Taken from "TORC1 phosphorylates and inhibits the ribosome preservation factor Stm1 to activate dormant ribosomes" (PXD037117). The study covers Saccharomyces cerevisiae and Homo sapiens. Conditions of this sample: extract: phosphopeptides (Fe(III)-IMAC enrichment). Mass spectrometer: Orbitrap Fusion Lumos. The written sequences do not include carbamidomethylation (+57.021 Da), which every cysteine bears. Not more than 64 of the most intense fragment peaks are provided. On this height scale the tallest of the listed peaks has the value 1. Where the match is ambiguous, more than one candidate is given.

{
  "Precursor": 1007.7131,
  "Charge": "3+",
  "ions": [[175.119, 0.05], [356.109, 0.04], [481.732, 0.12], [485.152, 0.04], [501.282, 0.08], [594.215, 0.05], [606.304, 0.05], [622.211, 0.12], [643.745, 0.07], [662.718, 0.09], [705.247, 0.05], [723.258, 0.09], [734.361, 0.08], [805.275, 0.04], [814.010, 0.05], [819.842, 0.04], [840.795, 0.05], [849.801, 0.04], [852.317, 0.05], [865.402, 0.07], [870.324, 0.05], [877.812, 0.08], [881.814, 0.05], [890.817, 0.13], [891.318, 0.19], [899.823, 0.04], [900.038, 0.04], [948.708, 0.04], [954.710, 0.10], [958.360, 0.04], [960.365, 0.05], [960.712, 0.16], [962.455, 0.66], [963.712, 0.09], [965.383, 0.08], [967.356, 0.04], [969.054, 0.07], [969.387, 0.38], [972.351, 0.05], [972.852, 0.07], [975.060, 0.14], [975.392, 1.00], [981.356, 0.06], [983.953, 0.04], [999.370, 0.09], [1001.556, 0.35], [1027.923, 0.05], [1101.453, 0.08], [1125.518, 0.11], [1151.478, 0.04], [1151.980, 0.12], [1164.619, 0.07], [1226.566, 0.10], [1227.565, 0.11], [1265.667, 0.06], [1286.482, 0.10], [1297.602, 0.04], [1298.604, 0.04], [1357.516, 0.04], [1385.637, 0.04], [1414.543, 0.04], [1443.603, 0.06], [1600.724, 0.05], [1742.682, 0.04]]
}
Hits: unidentified
Measured neutral mass: 3020.117 Da